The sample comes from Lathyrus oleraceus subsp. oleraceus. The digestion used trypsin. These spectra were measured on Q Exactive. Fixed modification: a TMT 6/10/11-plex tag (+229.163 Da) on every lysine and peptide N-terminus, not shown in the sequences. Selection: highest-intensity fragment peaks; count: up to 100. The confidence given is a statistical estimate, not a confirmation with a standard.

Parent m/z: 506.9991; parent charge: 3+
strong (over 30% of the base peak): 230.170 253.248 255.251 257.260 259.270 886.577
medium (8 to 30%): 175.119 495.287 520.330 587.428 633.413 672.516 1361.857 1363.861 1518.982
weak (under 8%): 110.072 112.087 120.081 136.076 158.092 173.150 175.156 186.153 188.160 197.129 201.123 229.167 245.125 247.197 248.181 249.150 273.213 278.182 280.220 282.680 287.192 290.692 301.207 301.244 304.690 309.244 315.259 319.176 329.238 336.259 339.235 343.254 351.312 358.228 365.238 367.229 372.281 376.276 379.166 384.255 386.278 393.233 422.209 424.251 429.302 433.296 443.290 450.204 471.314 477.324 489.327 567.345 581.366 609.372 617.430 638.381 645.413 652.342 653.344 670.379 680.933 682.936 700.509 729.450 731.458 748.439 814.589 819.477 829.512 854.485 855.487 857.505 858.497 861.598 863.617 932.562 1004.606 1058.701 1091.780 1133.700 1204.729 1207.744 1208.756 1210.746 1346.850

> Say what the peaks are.
376.276,y(1)
433.296,y(2)
520.330,y(3)
633.413,y(4)
748.439,y(5)
819.477,y(6)
932.562,y(7)
587.428,b(1)
700.509,b(2)
386.278,b(3) 2+
886.577,b(4)
672.516,a(2)
1518.982,precursor
230.170,whole tag

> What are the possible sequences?
KLADLSGK (99%)

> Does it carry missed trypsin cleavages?
1 in total, after K1.

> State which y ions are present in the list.
y1, y2, y3, y4, y5, y6 and y7.

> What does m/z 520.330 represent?
It is y(3) at m/z 520.330: the last 3 residues (SGK), charge 1+.